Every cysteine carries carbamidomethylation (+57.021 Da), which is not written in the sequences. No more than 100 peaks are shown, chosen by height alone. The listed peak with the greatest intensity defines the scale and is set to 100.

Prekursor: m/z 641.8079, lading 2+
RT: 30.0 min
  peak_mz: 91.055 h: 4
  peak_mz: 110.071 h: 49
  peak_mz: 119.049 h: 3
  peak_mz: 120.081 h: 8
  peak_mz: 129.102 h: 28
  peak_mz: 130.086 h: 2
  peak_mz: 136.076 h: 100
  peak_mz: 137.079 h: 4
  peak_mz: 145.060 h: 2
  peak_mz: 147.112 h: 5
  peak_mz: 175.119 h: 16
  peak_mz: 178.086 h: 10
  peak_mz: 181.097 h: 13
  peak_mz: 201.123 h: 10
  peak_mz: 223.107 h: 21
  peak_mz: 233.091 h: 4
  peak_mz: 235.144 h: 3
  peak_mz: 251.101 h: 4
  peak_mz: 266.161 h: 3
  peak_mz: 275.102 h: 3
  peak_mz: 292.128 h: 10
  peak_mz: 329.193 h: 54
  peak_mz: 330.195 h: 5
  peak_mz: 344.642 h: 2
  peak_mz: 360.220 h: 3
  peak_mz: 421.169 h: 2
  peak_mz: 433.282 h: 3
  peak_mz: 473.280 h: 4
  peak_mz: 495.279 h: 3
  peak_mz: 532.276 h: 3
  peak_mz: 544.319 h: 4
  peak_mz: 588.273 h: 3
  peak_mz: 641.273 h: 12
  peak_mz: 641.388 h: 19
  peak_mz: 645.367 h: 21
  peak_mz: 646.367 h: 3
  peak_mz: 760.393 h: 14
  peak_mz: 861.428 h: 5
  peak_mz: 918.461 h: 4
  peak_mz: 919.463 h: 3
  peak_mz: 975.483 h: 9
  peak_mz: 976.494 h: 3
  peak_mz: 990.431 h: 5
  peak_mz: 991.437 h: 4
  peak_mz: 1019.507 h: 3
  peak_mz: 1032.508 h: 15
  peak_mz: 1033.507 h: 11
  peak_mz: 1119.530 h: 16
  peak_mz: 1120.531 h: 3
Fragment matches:
175.119 y1+ +R
473.280 y4+ +NAL
544.319 y5+ +A
645.367 y6+ +T
760.393 y7+ +D
861.428 y8+ +T
918.461 y9+ +G
975.483 y10+ +G
1032.508 y11+ +G
1119.530 y12+ +S
251.101 b2+ +YS
233.091 b2-H2O+
223.107 a2+
145.060 internal-SG
136.076 Y immonium
137.079 Y immonium M+1
646.367 y6+ M+1
919.463 y9+ M+1
976.494 y10+ M+1
1033.507 y11+ M+1
1120.531 y12+ M+1
Rank 1: YSGGGTDTANALR [near certain, 99%]
Formula: C52H83N17O21; Calculated monoisotopic mass: 1281.5949 Da; Precursor mass error: +4.9 ppm; Intensity explained: 49%; Bonds covered: 10 of 12; Protein match: VWFA domain-containing protein (DPMN_063639, A0A9D4CBY1); Organism: Dreissena polymorpha; Precursor neutral mass: 1281.601 Da; Order not fixed by the main ion series: N10-L12

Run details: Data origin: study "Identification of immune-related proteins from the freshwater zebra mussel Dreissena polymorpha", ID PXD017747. Source organism: Dreissena polymorpha. The protease used was trypsin. Recorded on Q Exactive HF.